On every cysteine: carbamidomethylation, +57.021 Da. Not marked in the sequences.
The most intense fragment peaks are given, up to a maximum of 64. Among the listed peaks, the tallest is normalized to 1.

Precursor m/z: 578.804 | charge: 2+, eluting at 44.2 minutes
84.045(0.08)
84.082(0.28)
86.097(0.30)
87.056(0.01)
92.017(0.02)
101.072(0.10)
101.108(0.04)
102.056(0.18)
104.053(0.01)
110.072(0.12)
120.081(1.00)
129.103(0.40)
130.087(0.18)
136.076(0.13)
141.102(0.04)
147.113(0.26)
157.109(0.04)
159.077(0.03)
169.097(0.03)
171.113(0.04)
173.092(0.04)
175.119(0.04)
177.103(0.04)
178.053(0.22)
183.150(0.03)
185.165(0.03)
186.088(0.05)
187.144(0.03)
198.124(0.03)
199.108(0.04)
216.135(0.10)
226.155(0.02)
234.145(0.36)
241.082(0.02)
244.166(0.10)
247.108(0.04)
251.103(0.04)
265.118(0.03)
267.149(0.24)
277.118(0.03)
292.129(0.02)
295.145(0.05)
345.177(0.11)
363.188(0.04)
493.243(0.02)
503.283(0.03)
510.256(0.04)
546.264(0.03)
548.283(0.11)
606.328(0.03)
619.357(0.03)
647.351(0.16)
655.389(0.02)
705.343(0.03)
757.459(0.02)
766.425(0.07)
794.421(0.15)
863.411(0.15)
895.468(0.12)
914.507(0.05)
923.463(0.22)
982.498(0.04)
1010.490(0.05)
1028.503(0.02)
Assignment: RYVEVFESK
P(correct): 0.99
Calculated mass: 1155.5924 Da | Explained intensity: 65% | Bond coverage: 5 of 8 | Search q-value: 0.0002 | Order not shown by the fragments: R1-E4
Fragment ions: {"y1": 147.11, "y2": 234.15, "y3": 363.19, "y4": 510.26, "b4": 548.28, "b5": 647.35, "b6": 794.42, "b7": 923.46, "b8": 1010.49, "y1-H2O": 129.10, "y1-NH3": 130.09, "y2-H2O": 216.14, "y3-H2O": 345.18, "y8-H2O": 982.50, "a5": 619.36, "a6": 766.43, "a7": 895.47, "int. FE": 277.12, "imm(E-H2O)": 84.05, "imm(K-NH3)": 84.08, "imm(K)": 101.11, "imm(E)": 102.06, "imm(F)": 120.08, "imm(Y)": 136.08}

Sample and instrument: The digesting enzyme was trypsin. Spectra were acquired on Q Exactive.